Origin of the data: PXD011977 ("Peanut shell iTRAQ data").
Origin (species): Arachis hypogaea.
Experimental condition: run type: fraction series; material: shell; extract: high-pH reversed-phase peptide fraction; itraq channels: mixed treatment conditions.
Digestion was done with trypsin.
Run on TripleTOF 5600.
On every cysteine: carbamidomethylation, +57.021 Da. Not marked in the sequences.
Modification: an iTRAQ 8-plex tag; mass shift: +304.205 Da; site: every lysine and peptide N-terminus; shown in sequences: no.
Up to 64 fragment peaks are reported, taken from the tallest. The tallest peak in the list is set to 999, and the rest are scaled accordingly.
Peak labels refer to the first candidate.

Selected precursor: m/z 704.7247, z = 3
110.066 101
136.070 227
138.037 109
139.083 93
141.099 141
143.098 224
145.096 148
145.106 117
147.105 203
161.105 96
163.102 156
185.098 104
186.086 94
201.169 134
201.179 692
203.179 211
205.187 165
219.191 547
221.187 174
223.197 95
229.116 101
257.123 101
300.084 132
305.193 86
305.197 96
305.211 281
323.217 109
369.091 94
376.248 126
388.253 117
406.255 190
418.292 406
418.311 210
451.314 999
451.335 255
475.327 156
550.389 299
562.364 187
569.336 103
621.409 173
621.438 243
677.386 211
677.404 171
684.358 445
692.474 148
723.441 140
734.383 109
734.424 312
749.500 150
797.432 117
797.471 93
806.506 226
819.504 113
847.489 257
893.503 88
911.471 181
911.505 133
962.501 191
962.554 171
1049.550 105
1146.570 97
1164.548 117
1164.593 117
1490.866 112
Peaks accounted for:
- 451.314: y1
- 550.389: y2
- 692.474: y4
- 806.506: y6
- 418.292: b1
- 475.327: b2
- 677.386: b4
- 847.489: b6
- 962.501: b7
- 1049.550: b8
- 1164.548: b9
- 1146.570: b9-H2O
Suggested sequence: LGSDGLDSDAAGGAAVK
Chance of being right: 99%
Theoretical neutral mass: 2111.1320 Da
Bond coverage: 11 of 16
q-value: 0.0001
Protein match: Pro-apoptotic serine protease NMA111 (Ahy_A03g011350, A0A445DQH7)
Order not fixed by the main ion series: S3-D4, G5-L6